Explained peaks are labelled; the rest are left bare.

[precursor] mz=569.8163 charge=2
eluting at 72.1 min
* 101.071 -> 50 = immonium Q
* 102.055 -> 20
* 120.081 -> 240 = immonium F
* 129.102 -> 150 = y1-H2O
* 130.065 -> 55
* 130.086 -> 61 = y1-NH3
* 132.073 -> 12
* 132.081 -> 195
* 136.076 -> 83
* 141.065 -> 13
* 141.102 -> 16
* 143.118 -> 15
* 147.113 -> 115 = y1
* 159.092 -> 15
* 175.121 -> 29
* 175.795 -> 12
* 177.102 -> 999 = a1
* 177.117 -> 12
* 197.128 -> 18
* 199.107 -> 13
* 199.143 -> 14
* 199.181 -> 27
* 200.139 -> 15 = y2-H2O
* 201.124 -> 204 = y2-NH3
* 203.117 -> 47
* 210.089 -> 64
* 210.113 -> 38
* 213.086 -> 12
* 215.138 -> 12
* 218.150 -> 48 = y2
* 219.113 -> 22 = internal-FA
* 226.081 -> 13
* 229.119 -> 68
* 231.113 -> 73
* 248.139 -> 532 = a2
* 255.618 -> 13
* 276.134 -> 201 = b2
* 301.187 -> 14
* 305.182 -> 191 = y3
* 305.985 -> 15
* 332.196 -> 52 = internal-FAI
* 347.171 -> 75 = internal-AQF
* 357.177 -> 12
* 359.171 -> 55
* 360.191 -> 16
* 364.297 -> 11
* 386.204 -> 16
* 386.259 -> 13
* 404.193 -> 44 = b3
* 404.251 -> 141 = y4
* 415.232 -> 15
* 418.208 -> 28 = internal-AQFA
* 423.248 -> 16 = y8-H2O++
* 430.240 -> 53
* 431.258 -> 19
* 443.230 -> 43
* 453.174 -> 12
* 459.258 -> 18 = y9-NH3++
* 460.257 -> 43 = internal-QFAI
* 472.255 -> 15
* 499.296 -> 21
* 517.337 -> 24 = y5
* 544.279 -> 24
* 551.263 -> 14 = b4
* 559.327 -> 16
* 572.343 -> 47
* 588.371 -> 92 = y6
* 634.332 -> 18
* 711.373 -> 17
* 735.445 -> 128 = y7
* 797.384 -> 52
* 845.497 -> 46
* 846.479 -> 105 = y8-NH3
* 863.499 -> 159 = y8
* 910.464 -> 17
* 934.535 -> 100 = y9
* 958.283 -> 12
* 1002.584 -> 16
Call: [Carbamidomethyl]-FAQFAIVSAK (fairly confident)
PTMs: carbamidomethylation on the N-terminus
Calculated monoisotopic mass: 1137.6182 Da
Matched intensity: 72%
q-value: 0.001
Protein's organism: Clostridioides difficile
Neutral mass: 1137.618 Da
Order not fixed by the main ion series: none

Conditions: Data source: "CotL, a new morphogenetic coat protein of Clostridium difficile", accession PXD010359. Taxonomy: Clostridioides difficile 630. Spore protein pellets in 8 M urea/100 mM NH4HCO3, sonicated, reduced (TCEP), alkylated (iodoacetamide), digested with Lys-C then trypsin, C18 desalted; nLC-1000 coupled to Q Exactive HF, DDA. Experimental condition: strain: 630; material: spores; extract: total spore proteins, urea 8 M. Proteolysis: trypsin. Run on Q Exactive HF, fragmented with HCD.